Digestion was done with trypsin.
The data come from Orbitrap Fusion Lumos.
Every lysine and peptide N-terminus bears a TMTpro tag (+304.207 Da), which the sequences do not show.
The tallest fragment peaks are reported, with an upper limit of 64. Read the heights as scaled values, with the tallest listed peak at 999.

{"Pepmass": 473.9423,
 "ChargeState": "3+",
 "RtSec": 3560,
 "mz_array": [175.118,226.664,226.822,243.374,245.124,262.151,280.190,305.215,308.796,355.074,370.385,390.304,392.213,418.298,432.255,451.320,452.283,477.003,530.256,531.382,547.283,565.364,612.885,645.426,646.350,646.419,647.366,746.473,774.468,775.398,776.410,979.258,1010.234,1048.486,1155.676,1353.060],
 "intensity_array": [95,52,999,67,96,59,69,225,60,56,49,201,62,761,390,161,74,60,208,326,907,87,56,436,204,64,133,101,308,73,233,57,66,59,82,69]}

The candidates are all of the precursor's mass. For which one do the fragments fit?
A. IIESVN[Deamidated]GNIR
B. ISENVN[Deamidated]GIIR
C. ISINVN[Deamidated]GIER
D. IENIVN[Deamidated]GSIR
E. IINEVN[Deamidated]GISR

E (IINEVN[Deamidated]GISR).

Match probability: 99%
Labelled peaks: 175.118 y1 | 245.124 y2-NH3 | 262.151 y2 | 305.215 intact tag | 390.304 a1 | 418.298 b1 | 432.255 y4 | 530.256 y5-NH3 | 531.382 b2 | 547.283 y5 | 645.426 b3 | 646.350 y6 | 746.473 a4 | 774.468 b4 | 775.398 y7